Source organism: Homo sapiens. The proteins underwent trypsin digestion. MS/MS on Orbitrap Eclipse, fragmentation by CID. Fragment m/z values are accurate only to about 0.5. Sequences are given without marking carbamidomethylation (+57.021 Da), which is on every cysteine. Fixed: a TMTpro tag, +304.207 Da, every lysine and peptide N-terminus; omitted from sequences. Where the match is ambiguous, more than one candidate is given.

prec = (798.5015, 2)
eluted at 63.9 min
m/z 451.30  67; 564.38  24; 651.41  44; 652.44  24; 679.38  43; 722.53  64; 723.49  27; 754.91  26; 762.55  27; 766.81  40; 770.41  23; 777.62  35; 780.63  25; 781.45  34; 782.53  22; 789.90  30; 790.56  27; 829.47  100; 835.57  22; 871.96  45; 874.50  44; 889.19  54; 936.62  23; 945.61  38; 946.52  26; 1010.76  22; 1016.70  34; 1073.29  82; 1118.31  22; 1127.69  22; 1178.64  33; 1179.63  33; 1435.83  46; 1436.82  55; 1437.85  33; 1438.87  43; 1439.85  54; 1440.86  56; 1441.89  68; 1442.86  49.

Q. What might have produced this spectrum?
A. LNQTIASLK (confident, 99%)

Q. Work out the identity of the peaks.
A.
y(1) 451.30
y(2) 564.38
y(3) 651.41
y(3) isotope 652.44
y(4) 722.53
y(4) isotope 723.49
y(5) 835.57
b(5) 874.50
y(6) 936.62
b(6) 945.61
b(6) isotope 946.52
b(8)-H2O 1127.69
y(8) 1178.64